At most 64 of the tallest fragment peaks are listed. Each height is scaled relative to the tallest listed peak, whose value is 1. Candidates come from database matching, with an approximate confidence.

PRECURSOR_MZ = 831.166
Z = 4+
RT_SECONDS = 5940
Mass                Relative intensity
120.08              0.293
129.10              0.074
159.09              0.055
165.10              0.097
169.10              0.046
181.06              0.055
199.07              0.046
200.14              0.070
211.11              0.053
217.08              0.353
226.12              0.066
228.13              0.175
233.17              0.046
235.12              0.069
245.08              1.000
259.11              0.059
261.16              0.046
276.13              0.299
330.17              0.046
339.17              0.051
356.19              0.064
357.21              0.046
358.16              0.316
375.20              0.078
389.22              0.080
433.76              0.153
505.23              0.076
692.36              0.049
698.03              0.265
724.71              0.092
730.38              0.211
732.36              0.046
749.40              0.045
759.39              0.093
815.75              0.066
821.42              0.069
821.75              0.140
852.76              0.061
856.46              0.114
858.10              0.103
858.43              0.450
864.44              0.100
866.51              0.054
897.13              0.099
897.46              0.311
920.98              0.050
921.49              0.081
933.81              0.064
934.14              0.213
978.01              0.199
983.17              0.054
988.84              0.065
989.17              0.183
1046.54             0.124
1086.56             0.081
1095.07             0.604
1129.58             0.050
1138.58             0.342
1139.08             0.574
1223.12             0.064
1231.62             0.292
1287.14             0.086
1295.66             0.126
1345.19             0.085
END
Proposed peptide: DEIFQVQWSPHNETILASSGTDRRLHVW 0.99
PTMs: none | Monoisotopic mass: 3320.6327 Da | Share of listed intensity explained: 77% | Bonds covered: 14 of 27 | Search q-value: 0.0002 | Protein: Probable histone-binding protein Caf1 (LOC113509042, A0A7E5X604) | Protein positions: 320-347 | Organism: Trichoplusia ni
Marked peaks:
b2 245.08
y19^2+ 1095.07
y20^2+ isotope 1139.08
a2 217.08
y20^2+ 1138.58
b3 358.16
FQ internal 276.13
Imm-F 120.08
y21^2+ 1231.62
y18^3+ 698.03
y19^3+ 730.38
y17^2+ 978.01
y25^3+ isotope 989.17
QV internal 228.13
y6^2+ 433.76
y21^3+ isotope 821.75
y22^2+ 1295.66
y18^2+ 1046.54
y15^2+ 856.46
y23^3+ 897.13
y20^3+ 759.39
y22-NH3^2+ 1287.14
y23^2+ 1345.19
y19-NH3^2+ 1086.56
y16^2+ isotope 921.49
IFQ internal 389.22
FQV internal 375.20
b4 505.23
QV-CO internal 200.14
y21^3+ 821.42
PH internal 235.12
y25^3+ 988.84
QVQ internal 356.19
y21-NH3^2+ 1223.12
Imm-W 159.09
y6 866.51
y16^2+ 920.98
y20-H2O^2+ 1129.58
IF-CO internal 233.17
a3 330.17
IF internal 261.16
b6 732.36
y13^2+ 749.40

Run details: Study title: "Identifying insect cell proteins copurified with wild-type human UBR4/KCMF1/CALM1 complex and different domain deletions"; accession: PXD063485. The analysed material came from Trichoplusia ni. Experimental condition: strain: High Five cells; material: purified recombinant human UBR4/KCMF1/CALM1 complex with copurified insect proteins; extract: HisTrap affinity and size-exclusion purification. The protease here was Asp-N. The instrument was Orbitrap Exploris 480, and the fragmentation method was HCD.